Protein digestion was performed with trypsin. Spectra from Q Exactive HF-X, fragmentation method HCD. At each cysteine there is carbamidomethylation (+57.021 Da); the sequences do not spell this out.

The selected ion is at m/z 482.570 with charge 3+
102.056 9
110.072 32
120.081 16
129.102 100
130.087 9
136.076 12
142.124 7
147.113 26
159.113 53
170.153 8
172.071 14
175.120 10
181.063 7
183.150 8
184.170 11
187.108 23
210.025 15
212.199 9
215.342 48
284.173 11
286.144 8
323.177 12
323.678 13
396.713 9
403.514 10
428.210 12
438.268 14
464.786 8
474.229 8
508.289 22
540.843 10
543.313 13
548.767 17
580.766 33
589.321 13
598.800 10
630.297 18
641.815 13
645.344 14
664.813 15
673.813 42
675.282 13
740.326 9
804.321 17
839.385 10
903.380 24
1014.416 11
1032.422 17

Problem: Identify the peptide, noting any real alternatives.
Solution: VSVKEVEDEM(ox)HK
How sure: almost certain, 99%

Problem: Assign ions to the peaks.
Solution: imm. E 102.056 | imm. H 110.072 | y1-H2O 129.102 | y1-NH3 130.087 | y1 147.113 | a2 159.113 | b2 187.108 | y2 284.173 | b5 543.313 | y9-CH4SO++ 548.767 | y9++ 580.766 | y10++ 630.297 | y11-CH4SO++ 641.815 | y11-H2O++ 664.813 | y11++ 673.813 | y5 675.282 | y6-CH4SO 740.326 | y6 804.321 | y7-CH4SO 839.385 | y7 903.380 | y8-H2O 1014.416 | y8 1032.422

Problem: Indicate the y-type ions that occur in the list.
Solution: y1, y2, y5, y6, y7, y8, y9, y10 and y11.

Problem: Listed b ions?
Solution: b2 and b5.

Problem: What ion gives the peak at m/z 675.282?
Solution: For m/z 675.282, the assignment is y5: the last 5 residues (DEMHK), charge 1+.

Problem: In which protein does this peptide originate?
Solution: Tubulin beta chain (TUB2, P02557), residues 321 to 332.